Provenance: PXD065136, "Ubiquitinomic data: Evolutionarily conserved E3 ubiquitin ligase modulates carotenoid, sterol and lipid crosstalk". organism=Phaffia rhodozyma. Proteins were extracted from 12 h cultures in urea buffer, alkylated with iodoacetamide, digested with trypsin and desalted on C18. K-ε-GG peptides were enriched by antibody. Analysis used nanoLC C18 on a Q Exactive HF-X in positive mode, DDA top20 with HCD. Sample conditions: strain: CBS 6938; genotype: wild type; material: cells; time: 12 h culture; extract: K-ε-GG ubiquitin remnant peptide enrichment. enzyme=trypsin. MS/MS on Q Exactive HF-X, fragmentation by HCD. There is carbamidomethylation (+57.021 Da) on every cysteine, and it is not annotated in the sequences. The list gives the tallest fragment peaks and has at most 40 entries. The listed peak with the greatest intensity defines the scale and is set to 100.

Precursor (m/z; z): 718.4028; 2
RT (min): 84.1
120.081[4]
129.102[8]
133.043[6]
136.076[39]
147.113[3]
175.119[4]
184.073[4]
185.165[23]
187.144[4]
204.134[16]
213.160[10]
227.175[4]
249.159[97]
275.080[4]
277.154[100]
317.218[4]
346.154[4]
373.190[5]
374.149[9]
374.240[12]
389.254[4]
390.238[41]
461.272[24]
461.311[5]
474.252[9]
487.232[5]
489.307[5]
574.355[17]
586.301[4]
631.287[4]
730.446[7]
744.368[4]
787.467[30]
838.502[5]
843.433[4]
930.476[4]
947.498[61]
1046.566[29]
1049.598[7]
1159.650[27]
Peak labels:
147.113 y1 +K
204.134 y2 +G
317.218 y3 +I
374.240 y4 +G
461.272 y5 +S
574.355 y6 +I
730.446 y8 +GV
787.467 y9 +G
947.498 y10 +C
474.252 y10 2+
1046.566 y11 +V
1159.650 y12 +L
277.154 b2 +YI
390.238 b3 +L
489.307 b4 +V
129.102 y1-H2O
930.476 y10-NH3
249.159 a2
461.311 a4
185.165 internal LV-CO
213.160 internal LV
227.175 internal IL
275.080 internal CGG
373.190 internal LVC
374.149 internal VCGG
133.043 C(cam) immonium
136.076 Y immonium
Plausible peptides:
- YILVCGGVISGIGK, 99%
Modifications: only the fixed ones | Formula: C65H110N16O18S | Monoisotopic mass: 1434.7905 Da | Backbone bonds with an ion: 11 of 13 | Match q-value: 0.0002 | Protein: CTP synthase (A0A0F7SNE7) | Residues: 4-17 | Protein's organism: Phaffia rhodozyma | Precursor neutral mass: 1434.791 Da | Stretches of unproven order: Y1-I2, G7-V8